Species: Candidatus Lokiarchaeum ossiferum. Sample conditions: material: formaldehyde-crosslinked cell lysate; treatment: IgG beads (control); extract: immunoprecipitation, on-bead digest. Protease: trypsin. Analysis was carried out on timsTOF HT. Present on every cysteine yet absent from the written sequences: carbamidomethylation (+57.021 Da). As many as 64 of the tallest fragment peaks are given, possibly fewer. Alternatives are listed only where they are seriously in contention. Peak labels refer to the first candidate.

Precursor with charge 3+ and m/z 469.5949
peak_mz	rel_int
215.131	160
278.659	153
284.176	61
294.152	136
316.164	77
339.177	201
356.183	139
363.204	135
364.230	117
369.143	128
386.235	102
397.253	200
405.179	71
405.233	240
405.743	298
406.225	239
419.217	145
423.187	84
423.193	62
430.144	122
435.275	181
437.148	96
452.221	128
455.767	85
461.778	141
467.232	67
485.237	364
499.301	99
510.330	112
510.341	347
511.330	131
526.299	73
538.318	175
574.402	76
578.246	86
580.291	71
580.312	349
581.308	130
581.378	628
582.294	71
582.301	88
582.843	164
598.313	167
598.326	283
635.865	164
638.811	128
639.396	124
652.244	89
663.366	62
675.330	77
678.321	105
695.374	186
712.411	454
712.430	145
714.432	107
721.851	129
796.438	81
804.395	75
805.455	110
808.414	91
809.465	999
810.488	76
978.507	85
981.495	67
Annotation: {"284.176": "y2", "364.230": "int. LLH", "397.253": "y3", "405.233": "y7^2", "461.778": "y8^2", "467.232": "b4-H2O", "485.237": "b4", "510.341": "y4", "526.299": "y9^2", "580.312": "b5-H2O", "581.378": "y5", "582.843": "y10^2", "598.313": "b5", "663.366": "int. PMALLH", "695.374": "b6", "712.411": "y6", "808.414": "b7-H2O", "809.465": "y7"}
Likeliest peptide: QNIELPMALLHK, probability 99%
Elemental formula: C63H107N17O17S; Bonds covered: 9 of 11; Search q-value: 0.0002; Observed mass: 1405.763 Da; Stretches of unproven order: Q1-N2, H11-K12